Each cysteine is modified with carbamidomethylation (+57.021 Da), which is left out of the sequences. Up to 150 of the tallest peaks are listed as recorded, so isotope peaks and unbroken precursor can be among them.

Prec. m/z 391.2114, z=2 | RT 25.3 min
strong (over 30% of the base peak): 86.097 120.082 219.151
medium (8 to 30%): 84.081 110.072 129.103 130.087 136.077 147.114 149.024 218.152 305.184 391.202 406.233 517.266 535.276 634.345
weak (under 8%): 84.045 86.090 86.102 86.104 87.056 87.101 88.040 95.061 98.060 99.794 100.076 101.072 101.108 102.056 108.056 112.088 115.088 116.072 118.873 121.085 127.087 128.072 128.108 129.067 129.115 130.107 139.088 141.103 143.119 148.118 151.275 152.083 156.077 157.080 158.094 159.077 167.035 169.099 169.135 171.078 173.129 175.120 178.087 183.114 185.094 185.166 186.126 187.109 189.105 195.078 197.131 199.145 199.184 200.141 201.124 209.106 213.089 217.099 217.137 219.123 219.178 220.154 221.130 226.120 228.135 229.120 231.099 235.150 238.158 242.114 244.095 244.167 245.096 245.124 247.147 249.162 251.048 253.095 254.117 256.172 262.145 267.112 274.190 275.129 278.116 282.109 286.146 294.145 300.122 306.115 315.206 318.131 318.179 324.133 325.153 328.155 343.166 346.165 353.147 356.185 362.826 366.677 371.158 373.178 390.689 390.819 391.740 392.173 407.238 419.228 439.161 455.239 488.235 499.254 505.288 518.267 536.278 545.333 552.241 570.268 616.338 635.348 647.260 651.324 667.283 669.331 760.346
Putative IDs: {"FVETSAK": "99%"}
PTMs: none | Theoretical neutral mass: 780.4018 Da | Precursor mass error: +8.3 ppm | Cleavages seen: 6 of 6 | Observed mass: 780.408 Da
Assignments: y1 = 147.114 | y2 = 218.152 | y3 = 305.184 | y4 = 406.233 | y5 = 535.276 | y6 = 634.345 | b2 = 247.147 | y1-H2O = 129.103 | y1-NH3 = 130.087 | y2-H2O = 200.141 | y2-NH3 = 201.124 | y5-H2O = 517.266 | y6-H2O = 616.338 | a2 = 219.151 | internal SA = 159.077 | internal ET-H2O = 213.089 | internal VE = 229.120 | internal ET = 231.099 | internal ETS-H2O = 300.122 | internal ETS = 318.131 | imm E-H2O = 84.045 | imm K-NH3 = 84.081 | imm K = 101.108 | imm E = 102.056 | imm F = 120.082 | imm F+i = 121.085 | y1-H2O+i = 130.107 | y1+i = 148.118 | a2+i = 220.154 | y4+i = 407.238 | y5-H2O+i = 518.267 | y5+i = 536.278 | y6+i = 635.348
Likely also present: AHHEGDIVPAK (3+, m/z 391.87): b2 = 209.106 | y3 = 315.206 | b3 = 346.165 | b6 = 647.260 | b7 = 760.346

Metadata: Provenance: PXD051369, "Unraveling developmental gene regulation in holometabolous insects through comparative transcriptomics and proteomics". Organism: Bombyx mori. Conditions of this sample: material: whole animal; time: egg, freshly laid (white); stage: egg. The proteins were cleaved with trypsin. Fragmentation was carried out by HCD, with Orbitrap Exploris 480 as the instrument.